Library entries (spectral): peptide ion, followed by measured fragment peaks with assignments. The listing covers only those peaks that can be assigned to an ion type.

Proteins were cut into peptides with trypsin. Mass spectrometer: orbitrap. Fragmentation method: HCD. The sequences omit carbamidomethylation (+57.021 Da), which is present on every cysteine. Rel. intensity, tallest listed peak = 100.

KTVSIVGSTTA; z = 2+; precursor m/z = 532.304
855.493 ... 20 [b9-H2O+]
754.450 ... 16 [b8-H2O+]
685.424 ... 18 [b7+]
667.417 ... 8 [b7-H2O+]
628.403 ... 21 [b6+]
529.334 ... 39 [b5+]
511.320 ... 13 [b5-H2O+]
501.339 ... 9 [a5+]
478.771 ... 8 [b10-H2O++]
398.242 ... 6 [b4-H2O+]
329.217 ... 14 [b3+]
314.704 ... 9 [b6++]
300.191 ... 10 [int(VSI)]
282.181 ... 10 [int(VSI-H2O)]
230.150 ... 12 [b2+]
191.102 ... 100 [y2+]
173.092 ... 20 [y2-H2O+]
ID confidence: near certain

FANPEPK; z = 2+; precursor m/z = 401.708
655.339 ... 14 [y6+]
584.304 ... 20 [y5+]
470.254 ... 15 [y4+]
355.203 ... 8 [y3-H2O+]
244.165 ... 40 [y2+]
219.112 ... 13 [b2+]
191.118 ... 27 [a2+]
147.113 ... 31 [y1+]
130.086 ... 16 [y1-NH3+]
129.102 ... 56 [y1-H2O+]
120.081 ... 100 [Imm-F]
ID confidence: very likely

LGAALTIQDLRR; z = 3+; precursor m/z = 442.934
884.493 ... 12 [y7-NH3+]
783.442 ... 9 [y6-NH3+]
782.467 ... 1 [y6-H2O+]
687.386 ... 1 [y5+]
670.360 ... 10 [y5-NH3+]
669.371 ... 1 [y5-H2O+]
607.353 ... 100 [y11++]
598.346 ... 4 [y11-H2O++]
578.843 ... 32 [y10++]
559.327 ... 2 [y4+]
543.324 ... 28 [y9++]
542.301 ... 5 [y4-NH3+]
507.805 ... 27 [y8++]
498.799 ... 1 [y8-H2O++]
451.263 ... 22 [y7++]
427.278 ... 4 [y3-NH3+]
400.739 ... 7 [y6++]
357.215 ... 1 [int(AALT)]
344.197 ... 3 [y5++]
313.186 ... 4 [b4+]
286.176 ... 4 [int(ALT)]
285.192 ... 6 [a4+]
268.165 ... 3 [int(ALT-H2O)]
256.166 ... 1 [int(AAL)]
242.150 ... 13 [b3+]
222.656 ... 9 [y3++]
215.139 ... 5 [int(LT)]
200.102 ... 23 [int(GAA)]
197.128 ... 6 [int(LT-H2O)]
187.143 ... 9 [int(LT-CO)]
185.128 ... 3 [int(AL)]
175.119 ... 31 [y1+]
171.113 ... 37 [b2+]
157.133 ... 8 [int(AL-CO)]
143.118 ... 13 [a2+]
143.081 ... 4 [int(AA)]
129.066 ... 8 [int(GA)]
115.086 ... 5 [int(AA-CO)]
112.087 ... 6 [Imm-R-NH3]
101.071 ... 7 [Imm-Q]
ID confidence: near certain